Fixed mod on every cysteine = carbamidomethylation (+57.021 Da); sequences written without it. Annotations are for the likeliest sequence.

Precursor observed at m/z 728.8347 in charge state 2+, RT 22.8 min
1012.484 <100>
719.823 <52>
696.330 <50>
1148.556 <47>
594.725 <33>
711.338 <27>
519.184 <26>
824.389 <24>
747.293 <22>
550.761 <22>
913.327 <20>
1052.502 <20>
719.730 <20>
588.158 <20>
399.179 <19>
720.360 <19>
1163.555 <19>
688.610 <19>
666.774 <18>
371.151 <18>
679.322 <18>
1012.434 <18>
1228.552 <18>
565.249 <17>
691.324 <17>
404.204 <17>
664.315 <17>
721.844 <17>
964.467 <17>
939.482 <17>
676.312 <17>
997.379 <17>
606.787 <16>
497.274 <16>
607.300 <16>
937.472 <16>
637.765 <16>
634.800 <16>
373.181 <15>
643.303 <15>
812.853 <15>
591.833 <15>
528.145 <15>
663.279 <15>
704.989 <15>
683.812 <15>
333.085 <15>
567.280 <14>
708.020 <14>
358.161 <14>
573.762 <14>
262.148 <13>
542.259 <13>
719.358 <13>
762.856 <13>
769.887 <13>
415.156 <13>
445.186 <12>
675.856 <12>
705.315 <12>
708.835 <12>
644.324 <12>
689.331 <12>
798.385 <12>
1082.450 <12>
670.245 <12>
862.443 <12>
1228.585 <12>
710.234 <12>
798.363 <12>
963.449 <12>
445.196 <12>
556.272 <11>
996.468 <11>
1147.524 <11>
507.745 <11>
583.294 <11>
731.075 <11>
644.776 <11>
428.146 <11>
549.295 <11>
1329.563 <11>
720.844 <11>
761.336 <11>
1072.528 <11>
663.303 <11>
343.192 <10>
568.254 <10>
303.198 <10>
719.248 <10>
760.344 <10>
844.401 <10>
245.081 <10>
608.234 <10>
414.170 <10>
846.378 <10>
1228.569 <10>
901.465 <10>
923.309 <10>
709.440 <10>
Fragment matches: y7+ 844.401, y9+ +PA 1012.484, y12++ +DLS 664.315, b2+ +ED 245.081, b3+ +L 358.161, b4+ +S 445.196, b7+ +PAF 760.344, b9+ +DH 1012.434, y6-H2O+ 679.322, parent-H2O++ 719.823
Top candidate: EDLSPAFDHSPNK - 0.99
Elemental formula: C63H93N17O23; Monoisotopic mass: 1455.6630 Da; Bond coverage: 7 of 12; From protein: Tyrosine-protein phosphatase non-receptor type 2 (PTPN2, P17706); Taxon: Homo sapiens; Observed mass: 1455.655 Da; Residues the ladder does not order: P5-A6, D8-H9, S10-K13

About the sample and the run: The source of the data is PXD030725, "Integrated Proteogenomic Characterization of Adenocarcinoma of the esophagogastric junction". Sample from Homo sapiens. Experimental condition: material: esophagogastric junction tissue. Protein digestion was performed with trypsin. Analysis was carried out on autoflex.